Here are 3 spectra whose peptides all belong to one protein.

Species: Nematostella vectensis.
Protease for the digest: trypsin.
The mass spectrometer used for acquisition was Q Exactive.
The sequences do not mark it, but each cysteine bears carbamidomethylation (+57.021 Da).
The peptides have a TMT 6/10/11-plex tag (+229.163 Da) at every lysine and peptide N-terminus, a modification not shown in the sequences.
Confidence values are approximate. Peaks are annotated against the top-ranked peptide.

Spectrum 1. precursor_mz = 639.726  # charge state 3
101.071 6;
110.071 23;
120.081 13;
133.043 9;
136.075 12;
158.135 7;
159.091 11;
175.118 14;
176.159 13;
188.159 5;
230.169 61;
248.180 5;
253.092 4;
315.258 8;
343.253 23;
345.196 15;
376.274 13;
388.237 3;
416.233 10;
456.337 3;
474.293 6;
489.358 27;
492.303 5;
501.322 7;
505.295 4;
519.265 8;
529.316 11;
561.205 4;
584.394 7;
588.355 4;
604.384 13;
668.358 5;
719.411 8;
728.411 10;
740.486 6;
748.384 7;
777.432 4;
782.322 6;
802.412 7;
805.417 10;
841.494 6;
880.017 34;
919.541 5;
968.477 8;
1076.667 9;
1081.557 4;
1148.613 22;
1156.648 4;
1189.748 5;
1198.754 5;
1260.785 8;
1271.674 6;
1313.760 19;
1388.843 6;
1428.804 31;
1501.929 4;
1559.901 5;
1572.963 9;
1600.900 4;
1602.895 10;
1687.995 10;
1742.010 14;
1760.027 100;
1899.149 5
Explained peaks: 376.274 y1 +K; 489.358 y2 +L; 604.384 y3 +D; 719.411 y4 +D; 1076.667 y5 +K; 1189.748 y6 +I; 1260.785 y7 +A; 1388.843 y8 +Q; 1501.929 y9 +L; 1572.963 y10 +A; 345.196 b1 +D; 416.233 b2 +A; 529.316 b3 +L; 728.411 b5 +QA; 841.494 b6 +I; 1198.754 b7 +K; 1428.804 b9 +DD; 388.237 a2; 501.322 a3; 101.071 imm(Q); 230.169 intact tag
ID: DALQAIKDDLK 0.99

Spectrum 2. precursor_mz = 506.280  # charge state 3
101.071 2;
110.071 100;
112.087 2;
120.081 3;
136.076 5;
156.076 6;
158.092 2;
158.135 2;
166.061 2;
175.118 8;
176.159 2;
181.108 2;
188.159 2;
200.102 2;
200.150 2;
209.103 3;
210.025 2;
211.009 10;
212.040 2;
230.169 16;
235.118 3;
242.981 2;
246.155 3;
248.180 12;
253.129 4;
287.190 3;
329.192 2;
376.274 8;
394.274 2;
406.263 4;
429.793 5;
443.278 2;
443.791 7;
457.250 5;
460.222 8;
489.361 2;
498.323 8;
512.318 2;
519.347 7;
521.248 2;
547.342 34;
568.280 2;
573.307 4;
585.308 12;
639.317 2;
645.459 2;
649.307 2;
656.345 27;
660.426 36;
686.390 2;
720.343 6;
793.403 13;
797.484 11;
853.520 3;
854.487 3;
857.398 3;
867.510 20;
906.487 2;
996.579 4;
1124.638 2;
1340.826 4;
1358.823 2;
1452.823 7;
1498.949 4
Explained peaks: 175.118 y1 +R; 246.155 y2 +A; 521.248 y4 +QM(+15.99); 649.307 y5 +Q; 720.343 y6 +A; 857.398 y7 +H; 287.190 b1 +G; 547.342 b3 +FI; 660.426 b4 +L; 797.484 b5 +H; 996.579 b7 +AQ; 1124.638 b8 +Q; 158.092 y1-NH3; 329.192 y3-CH4SO; 457.250 y4-CH4SO; 585.308 y5-CH4SO; 656.345 y6-CH4SO; 793.403 y7-CH4SO; 906.487 y8-CH4SO; 406.263 a2; 519.347 a3; 181.108 int. HA-CO; 200.102 int. AQ; 209.103 int. HA; 101.071 imm(Q); 110.071 imm(H); 112.087 imm(R-NH3); 120.081 imm(F); 230.169 intact tag
ID: GFILHAQQM(+15.99)AR 0.99

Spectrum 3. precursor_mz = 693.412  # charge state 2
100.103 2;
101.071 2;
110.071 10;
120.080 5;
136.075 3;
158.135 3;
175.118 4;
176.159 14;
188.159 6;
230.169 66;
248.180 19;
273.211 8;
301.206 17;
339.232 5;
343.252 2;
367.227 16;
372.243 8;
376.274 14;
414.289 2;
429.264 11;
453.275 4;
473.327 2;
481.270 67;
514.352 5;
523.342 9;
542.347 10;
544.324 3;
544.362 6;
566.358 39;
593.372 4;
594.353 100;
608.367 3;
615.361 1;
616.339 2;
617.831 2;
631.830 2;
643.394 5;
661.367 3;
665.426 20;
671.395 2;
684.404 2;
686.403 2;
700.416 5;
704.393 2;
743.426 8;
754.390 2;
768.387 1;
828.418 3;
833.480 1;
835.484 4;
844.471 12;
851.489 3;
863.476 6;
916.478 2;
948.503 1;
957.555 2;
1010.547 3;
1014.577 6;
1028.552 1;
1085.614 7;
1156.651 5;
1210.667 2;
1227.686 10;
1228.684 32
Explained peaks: 376.274 y1 +K; 523.342 y2 +F; 686.403 y3 +Y; 743.426 y4 +G; 844.471 y5 +T; 957.555 y6 +I; 1014.577 y7 +G; 1085.614 y8 +A; 301.206 b1 +A; 372.243 b2 +A; 429.264 b3 +G; 542.347 b4 +I; 643.394 b5 +T; 700.416 b6 +G; 863.476 b7 +Y; 1010.547 b8 +F; 273.211 a1; 514.352 a4; 835.484 a7; 684.404 precursor-H2O++; 120.080 imm(F); 136.075 imm(Y); 230.169 intact tag
ID: AAGITGYFK 0.99

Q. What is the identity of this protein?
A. Signal recognition particle subunit SRP68 (NEMVEDRAFT_v1g131967, A7SU98).

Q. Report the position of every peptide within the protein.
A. GFILHAQQMAR (254-264), DALQAIKDDLK (288-298), AAGITGYFK (559-567).

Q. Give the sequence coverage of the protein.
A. 31 of 575 residues; coverage 5%.